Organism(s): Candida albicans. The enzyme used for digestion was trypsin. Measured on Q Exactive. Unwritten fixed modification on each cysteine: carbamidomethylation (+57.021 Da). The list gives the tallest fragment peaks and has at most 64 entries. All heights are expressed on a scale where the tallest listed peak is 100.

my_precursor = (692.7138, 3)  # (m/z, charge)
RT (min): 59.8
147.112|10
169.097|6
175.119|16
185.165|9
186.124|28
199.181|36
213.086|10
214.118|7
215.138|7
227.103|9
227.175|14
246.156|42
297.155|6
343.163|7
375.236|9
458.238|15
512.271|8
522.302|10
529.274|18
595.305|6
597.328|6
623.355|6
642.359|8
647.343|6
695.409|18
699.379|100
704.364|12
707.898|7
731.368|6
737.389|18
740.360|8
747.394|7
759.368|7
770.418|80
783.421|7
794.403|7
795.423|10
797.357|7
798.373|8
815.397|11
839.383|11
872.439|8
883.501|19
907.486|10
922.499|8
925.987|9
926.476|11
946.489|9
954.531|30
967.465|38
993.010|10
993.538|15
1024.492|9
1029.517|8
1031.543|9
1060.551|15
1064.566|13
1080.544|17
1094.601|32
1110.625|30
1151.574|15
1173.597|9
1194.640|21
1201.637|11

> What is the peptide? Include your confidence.
IIKIDDHMGVALAGLAPDAR (firm, 99%)

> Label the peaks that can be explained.
y7 (699.379); y8 (770.418); y2 (246.156); a2 (199.181); y10 (954.531); y12 (1110.625); y9 (883.501); y5 (529.274); y1 (175.119); y4 (458.238); b2 (227.175); b18-NH3 2+ (907.486); int(PD) (213.086); b9 2+ (512.271); y6 (642.359); int(AP) (169.097); b11 2+ (597.328)

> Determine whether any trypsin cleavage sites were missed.
1 altogether: after K3.

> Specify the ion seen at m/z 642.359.
The signal at m/z 642.359 corresponds to y6, namely the last 6 residues (LAPDAR), charge 1+.